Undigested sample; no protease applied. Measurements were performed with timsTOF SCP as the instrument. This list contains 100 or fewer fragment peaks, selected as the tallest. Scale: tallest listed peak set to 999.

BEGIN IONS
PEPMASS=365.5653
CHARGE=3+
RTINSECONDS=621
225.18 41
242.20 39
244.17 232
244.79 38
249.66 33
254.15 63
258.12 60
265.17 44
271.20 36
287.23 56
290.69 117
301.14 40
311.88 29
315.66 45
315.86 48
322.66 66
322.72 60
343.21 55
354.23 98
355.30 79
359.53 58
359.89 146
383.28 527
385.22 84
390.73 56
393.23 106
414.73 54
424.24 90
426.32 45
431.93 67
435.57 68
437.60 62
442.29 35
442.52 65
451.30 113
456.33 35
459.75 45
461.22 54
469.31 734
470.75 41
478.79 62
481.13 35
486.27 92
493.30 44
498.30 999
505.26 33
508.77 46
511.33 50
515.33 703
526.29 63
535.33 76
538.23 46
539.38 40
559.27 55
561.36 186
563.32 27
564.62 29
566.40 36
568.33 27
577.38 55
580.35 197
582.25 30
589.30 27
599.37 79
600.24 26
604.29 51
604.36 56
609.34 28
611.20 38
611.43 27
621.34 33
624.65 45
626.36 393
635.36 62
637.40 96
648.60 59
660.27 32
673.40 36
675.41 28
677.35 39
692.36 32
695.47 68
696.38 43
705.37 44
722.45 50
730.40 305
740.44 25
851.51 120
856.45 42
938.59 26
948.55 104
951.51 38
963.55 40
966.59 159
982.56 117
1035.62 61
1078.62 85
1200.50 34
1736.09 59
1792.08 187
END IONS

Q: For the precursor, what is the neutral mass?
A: In daltons, 1093.674, from (m/z − 1.00728) × 3.

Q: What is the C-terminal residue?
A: K = lysine.

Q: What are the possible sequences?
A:
* RLLDQPKPK (0.99)

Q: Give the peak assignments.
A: 242.20 is a2, 244.17 is y2, 359.89 is p-NH3+++, 383.28 is b3, 451.30 is y4-H2O, 469.31 is y4, 498.30 is b4, 580.35 is y5-NH3, 609.34 is b5-NH3, 626.36 is b5, 851.51 is b7, 938.59 is y8, 948.55 is b8